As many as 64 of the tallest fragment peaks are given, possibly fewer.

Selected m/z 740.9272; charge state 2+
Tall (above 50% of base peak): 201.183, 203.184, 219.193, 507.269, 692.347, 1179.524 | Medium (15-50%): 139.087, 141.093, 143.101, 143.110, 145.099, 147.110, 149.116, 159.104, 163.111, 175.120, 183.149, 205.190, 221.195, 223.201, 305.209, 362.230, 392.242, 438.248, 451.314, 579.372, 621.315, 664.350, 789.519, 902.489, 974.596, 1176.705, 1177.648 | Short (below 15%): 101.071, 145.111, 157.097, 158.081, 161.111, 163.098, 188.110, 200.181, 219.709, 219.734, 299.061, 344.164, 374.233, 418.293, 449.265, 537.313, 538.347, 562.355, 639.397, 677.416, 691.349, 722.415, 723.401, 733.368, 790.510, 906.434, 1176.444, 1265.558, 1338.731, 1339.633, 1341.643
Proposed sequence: (itraq8)-SDGGAPIQK(itraq8) - 99%
Modifications: an iTRAQ 8-plex tag on the N-terminus and an iTRAQ 8-plex tag on K9
Calculated mass: 1479.8507 Da
Share of listed intensity explained: 26%
Backbone bonds with an ion: 6 of 8
Organism: Penaeus vannamei
Order not shown by the fragments: P6-I7
What each peak is: 451.31 (y1), 579.37 (y2), 789.52 (y4), 974.60 (y7), 392.24 (b1), 507.27 (b2), 621.32 (b4), 692.35 (b5), 902.49 (b7), 562.36 (y2-NH3), 664.35 (a5), 101.07 (immonium Q), 305.21 (tag ion)

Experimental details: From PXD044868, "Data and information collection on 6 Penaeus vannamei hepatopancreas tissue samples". This one is from Penaeus vannamei. The proteins had been digested by trypsin. Instrument: Q Exactive HF.